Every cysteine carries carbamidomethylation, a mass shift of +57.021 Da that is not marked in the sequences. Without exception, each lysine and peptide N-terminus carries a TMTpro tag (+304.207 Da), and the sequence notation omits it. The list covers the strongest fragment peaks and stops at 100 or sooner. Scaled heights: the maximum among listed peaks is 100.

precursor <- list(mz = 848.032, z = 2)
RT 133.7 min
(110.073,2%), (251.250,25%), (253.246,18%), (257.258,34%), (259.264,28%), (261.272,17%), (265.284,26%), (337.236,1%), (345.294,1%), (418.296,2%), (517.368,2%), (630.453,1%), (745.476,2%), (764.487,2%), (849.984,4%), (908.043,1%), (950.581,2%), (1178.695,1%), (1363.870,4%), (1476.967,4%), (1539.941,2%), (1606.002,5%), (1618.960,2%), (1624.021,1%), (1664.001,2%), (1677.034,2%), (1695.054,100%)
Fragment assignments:
m/z 418.30: b1
m/z 517.37: b2
m/z 630.45: b3
m/z 745.48: b4
m/z 764.49: y4
m/z 950.58: y6
m/z 1178.70: y8
m/z 1363.87: b7
m/z 1476.97: b8
m/z 1606.00: b9
m/z 1695.05: prec
Top hit: IVLDSVKLEA, 0.90
Modified residues: only the fixed ones
Cleavages seen: 8 of 9
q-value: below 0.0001

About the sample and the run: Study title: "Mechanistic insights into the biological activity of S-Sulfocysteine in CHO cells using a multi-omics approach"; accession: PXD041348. The sample material stems from Cricetulus griseus. Sample details: run type: fraction series; strain: CHO-K1 GS; material: cells; extract: tryptic peptides, high pH reversed-phase fraction; fraction: fraction 3. Proteins were cut into peptides with trypsin. Source instrument: timsTOF Pro.